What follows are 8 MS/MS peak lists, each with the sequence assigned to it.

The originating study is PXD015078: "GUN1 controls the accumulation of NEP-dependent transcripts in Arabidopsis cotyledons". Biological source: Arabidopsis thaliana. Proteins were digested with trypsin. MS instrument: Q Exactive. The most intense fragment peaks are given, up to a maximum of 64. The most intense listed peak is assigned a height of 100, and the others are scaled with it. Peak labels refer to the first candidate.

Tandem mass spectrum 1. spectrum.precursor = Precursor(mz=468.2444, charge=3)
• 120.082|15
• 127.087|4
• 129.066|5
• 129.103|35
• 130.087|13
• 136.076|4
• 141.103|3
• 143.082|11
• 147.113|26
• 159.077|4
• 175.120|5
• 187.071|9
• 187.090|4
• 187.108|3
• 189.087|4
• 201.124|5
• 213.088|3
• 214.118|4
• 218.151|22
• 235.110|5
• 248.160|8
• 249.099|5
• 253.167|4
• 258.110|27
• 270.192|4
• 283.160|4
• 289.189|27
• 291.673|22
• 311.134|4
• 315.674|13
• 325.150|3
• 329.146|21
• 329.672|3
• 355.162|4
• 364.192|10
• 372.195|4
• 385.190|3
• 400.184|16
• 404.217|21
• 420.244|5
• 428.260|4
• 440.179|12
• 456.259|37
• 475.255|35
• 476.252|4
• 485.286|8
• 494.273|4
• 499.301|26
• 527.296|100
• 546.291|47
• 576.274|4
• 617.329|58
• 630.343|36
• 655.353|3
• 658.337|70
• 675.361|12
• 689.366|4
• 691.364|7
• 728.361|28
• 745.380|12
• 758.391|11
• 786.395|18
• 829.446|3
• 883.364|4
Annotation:
* 147.113 = y1 +K
* 218.151 = y2 +A
* 289.189 = y3 +A
* 404.217 = y4 +D
* 475.255 = y5 +A
* 546.291 = y6 +A
* 617.329 = y7 +A
* 745.380 = y8 +Q
* 270.192 = b2 +LR
* 456.259 = b4 +GE
* 527.296 = b5 +A
* 658.337 = b6 +M
* 329.672 = b6²⁺
* 786.395 = b7 +Q
* 129.103 = y1-H2O
* 130.087 = y1-NH3
* 201.124 = y2-NH3
* 728.361 = y8-NH3
* 364.192 = y8-H2O²⁺
* 253.167 = b2-NH3
* 127.087 = b2-NH3²⁺
* 385.190 = b7-NH3²⁺
* 499.301 = a5
* 630.343 = a6
* 143.082 = int(AA)
* 159.077 = int(GE-CO)
* 187.071 = int(GE)
* 214.118 = int(AAA)
* 258.110 = int(GEA)
* 329.146 = int(AAAD)
Match: LRGEAMQAAADAAK [near certain]

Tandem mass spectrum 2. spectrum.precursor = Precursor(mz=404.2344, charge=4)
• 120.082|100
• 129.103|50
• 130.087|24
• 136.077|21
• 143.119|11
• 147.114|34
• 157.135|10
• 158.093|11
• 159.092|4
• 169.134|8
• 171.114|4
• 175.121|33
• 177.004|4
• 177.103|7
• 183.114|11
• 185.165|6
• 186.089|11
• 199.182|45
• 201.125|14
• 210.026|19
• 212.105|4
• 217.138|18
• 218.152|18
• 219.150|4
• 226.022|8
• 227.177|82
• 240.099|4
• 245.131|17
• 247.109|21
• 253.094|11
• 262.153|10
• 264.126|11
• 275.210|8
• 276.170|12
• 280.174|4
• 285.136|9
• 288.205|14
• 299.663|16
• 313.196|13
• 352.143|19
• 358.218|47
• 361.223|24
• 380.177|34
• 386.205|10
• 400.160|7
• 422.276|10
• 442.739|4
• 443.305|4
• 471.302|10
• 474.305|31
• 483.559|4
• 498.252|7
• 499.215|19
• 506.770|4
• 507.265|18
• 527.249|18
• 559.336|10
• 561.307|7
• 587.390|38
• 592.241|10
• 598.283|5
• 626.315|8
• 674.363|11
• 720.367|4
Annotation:
* 147.114 = y1 +K
* 275.210 = y2 +K
* 422.276 = y3 +F
* 559.336 = y4 +H
* 280.174 = y4²⁺
* 674.363 = y5 +D
* 227.177 = b2 +II
* 358.218 = b3 +M
* 471.302 = b4 +L
* 129.103 = y1-H2O
* 130.087 = y1-NH3
* 442.739 = y7-H2O²⁺
* 506.770 = y8-H2O²⁺
* 507.265 = y8-NH3²⁺
* 199.182 = a2
* 443.305 = a4
* 120.082 = imm F
Match: IIMLLQEVDHFKK [near certain]

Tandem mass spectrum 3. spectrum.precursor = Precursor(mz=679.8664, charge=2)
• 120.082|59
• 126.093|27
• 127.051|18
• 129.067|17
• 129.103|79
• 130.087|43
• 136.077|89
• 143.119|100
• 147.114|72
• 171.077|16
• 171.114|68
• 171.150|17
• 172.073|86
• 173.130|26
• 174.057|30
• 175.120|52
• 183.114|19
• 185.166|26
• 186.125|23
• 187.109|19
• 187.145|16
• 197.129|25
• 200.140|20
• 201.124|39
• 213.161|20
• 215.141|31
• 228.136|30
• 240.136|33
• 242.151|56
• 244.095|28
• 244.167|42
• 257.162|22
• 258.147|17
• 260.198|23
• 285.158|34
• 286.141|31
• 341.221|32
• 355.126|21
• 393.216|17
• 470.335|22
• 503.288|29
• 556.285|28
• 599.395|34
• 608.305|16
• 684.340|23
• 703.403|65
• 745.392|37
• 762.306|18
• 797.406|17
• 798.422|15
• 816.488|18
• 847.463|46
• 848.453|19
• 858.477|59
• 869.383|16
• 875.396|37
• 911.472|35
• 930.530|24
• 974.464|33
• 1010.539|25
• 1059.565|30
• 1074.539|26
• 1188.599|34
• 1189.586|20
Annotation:
* 147.114 = y1 +K
* 260.198 = y2 +I
* 503.288 = y4 +DQ
* 703.403 = y6 +SI
* 816.488 = y7 +L
* 930.530 = y8 +N
* 1059.565 = y9 +E
* 171.114 = b2 +AV
* 129.103 = y1-H2O
* 130.087 = y1-NH3
* 143.119 = a2
Match: AVEENLSIDQIK [near certain]

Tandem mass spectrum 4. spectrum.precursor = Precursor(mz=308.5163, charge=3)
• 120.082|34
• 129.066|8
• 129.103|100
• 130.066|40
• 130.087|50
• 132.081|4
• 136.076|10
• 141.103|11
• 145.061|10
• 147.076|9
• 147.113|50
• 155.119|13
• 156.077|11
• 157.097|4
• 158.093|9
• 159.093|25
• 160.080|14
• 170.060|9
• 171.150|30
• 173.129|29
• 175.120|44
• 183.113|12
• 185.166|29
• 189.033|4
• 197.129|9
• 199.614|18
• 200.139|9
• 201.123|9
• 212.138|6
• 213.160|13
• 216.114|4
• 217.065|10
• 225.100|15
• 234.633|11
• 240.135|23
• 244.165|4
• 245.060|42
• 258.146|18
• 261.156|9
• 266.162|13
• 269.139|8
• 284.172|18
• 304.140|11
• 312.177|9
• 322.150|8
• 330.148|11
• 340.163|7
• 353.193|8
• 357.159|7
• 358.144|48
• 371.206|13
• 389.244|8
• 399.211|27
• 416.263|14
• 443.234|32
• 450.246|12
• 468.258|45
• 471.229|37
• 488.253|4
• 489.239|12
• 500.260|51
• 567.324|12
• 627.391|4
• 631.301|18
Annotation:
* 147.113 = y1 +K
* 284.172 = y2 +H
* 371.206 = y3 +S
* 468.258 = y4 +P
* 234.633 = y4²⁺
* 567.324 = y5 +V
* 145.061 = b2 +GS
* 258.146 = b3 +L
* 129.103 = y1-H2O
* 130.087 = y1-NH3
* 266.162 = y2-H2O
* 353.193 = y3-H2O
* 450.246 = y4-H2O
* 240.135 = b3-H2O
* 304.140 = int(PSH-H2O)
* 322.150 = int(PSH)
Match: GSLVVPSHK [near certain]

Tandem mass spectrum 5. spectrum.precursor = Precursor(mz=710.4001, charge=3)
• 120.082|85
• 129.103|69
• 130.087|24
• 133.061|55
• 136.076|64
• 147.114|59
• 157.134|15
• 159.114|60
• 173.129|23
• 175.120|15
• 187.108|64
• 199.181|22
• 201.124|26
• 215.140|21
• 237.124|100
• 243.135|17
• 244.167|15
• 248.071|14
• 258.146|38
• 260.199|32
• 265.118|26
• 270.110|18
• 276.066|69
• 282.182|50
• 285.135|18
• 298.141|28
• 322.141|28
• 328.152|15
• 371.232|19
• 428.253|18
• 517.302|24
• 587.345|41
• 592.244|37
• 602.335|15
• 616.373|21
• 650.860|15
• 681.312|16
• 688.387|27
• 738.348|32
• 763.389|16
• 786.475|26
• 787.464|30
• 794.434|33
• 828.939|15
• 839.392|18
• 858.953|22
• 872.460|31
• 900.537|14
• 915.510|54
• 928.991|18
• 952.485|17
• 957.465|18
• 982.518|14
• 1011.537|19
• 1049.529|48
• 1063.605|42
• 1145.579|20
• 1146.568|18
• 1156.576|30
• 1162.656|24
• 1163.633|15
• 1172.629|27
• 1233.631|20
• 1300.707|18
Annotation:
* 147.114 = y1 +K
* 260.199 = y2 +L
* 517.302 = y4 +EQ
* 616.373 = y5 +V
* 786.475 = y7 +GL
* 915.510 = y8 +E
* 1172.629 = y10 +EQ
* 1300.707 = y11 +K
* 650.860 = y11²⁺
* 794.434 = y14²⁺ +SSL
* 858.953 = y15²⁺ +E
* 187.108 = b2 +VS
* 129.103 = y1-H2O
* 130.087 = y1-NH3
* 371.232 = y3-NH3
* 282.182 = b3-H2O
* 159.114 = a2
Match: VSILESSLKEQEGLVEQLK [near certain]

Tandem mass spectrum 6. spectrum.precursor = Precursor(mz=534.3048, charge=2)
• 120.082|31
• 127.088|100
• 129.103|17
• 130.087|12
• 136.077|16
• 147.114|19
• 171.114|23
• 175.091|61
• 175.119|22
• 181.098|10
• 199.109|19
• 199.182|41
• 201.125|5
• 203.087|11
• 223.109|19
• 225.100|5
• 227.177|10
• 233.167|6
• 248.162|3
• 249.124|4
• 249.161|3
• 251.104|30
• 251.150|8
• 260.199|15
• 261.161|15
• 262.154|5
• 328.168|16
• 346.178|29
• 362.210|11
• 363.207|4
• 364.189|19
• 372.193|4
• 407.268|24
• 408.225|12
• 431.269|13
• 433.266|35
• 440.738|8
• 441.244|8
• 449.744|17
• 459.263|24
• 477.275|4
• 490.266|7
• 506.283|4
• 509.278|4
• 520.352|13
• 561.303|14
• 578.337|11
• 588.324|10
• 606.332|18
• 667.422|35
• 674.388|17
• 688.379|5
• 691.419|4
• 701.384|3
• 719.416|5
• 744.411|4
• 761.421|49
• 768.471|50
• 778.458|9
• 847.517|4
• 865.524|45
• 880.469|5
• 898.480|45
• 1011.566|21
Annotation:
* 147.114 = y1 +K
* 260.199 = y2 +L
* 407.268 = y3 +F
* 520.352 = y4 +L
* 667.422 = y5 +F
* 768.471 = y6 +T
* 865.524 = y7 +P
* 433.266 = y7²⁺
* 203.087 = b2 +AM
* 129.103 = y1-H2O
* 130.087 = y1-NH3
* 847.517 = y7-H2O
* 175.091 = a2
* 328.168 = int(PTF-H2O)
* 346.178 = int(PTF)
* 362.210 = int(TFL)
* 459.263 = int(PTFL)
* 509.278 = int(TFLF)
* 606.332 = int(PTFLF)
* 719.416 = int(PTFLFL)
* 120.082 = imm F
Match: AMPTFLFLK [near certain]

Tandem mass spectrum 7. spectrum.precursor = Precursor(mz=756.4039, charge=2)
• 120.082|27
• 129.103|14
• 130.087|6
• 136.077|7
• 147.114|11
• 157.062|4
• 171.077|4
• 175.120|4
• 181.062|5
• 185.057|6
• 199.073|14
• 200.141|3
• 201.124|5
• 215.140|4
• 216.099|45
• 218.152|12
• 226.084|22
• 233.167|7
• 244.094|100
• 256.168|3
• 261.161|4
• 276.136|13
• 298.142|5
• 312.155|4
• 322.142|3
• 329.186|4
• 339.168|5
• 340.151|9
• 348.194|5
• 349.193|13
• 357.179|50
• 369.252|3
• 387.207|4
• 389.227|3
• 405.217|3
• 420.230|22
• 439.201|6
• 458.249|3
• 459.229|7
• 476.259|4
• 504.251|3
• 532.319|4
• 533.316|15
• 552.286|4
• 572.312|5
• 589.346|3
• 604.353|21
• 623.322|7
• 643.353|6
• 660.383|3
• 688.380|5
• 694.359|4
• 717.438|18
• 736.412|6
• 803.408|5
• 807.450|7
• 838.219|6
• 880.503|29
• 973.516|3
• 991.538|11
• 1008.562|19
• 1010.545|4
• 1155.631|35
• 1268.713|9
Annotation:
* 147.114 = y1 +K
* 218.152 = y2 +A
* 349.193 = y3 +M
* 420.230 = y4 +A
* 533.316 = y5 +L
* 604.353 = y6 +A
* 717.438 = y7 +L
* 880.503 = y8 +Y
* 1008.562 = y9 +Q
* 1155.631 = y10 +F
* 1268.713 = y11 +I
* 244.094 = b2 +NE
* 357.179 = b3 +I
* 504.251 = b4 +F
* 129.103 = y1-H2O
* 130.087 = y1-NH3
* 200.141 = y2-H2O
* 201.124 = y2-NH3
* 991.538 = y9-NH3
* 226.084 = b2-H2O
* 339.168 = b3-H2O
* 340.151 = b3-NH3
* 216.099 = a2
* 329.186 = a3
* 233.167 = int(IF-CO)
* 256.168 = int(ALA)
* 261.161 = int(IF)
* 276.136 = int(FQ)
* 348.194 = int(YLA)
* 369.252 = int(LALA)
* 387.207 = int(ALAM)
* 405.217 = int(QYL)
* 439.201 = int(FQY)
* 552.286 = int(IFQY)
* 120.082 = imm F
* 136.077 = imm Y
Match: NEIFQYLALAMAK [near certain]

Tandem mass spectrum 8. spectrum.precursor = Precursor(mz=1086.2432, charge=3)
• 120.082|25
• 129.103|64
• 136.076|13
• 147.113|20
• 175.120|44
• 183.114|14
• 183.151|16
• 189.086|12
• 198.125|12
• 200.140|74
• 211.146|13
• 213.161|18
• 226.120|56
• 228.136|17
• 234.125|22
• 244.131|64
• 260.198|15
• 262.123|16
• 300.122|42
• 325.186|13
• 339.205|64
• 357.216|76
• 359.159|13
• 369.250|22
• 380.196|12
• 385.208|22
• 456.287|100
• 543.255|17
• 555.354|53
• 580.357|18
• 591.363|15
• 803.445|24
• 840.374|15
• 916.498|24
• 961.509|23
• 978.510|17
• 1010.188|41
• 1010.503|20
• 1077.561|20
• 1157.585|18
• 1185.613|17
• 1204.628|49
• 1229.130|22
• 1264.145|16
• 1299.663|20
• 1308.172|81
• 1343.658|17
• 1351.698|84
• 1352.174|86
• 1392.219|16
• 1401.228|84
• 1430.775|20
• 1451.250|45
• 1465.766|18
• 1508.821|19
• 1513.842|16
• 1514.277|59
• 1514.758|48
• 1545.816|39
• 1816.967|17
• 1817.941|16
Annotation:
* 147.113 = y1 +K
* 260.198 = y2 +I
* 1204.628 = y10
* 1430.775 = y12 +LI
* 1545.816 = y13 +D
* 1816.967 = y16 +TAV
* 1308.172 = y23²⁺
* 1351.698 = y24²⁺ +S
* 1401.228 = y25²⁺ +V
* 244.131 = b2 +DK
* 357.216 = b3 +L
* 456.287 = b4 +V
* 555.354 = b5 +V
* 129.103 = y1-H2O
* 1392.219 = y25-H2O²⁺
* 226.120 = b2-H2O
* 339.205 = b3-H2O
* 200.140 = int(IN-CO)
* 213.161 = int(LV)
* 228.136 = int(IN)
Match: DKLVVSTSC[Carbamidomethyl]SLLHTAVDLINETKLDDEIK [very likely]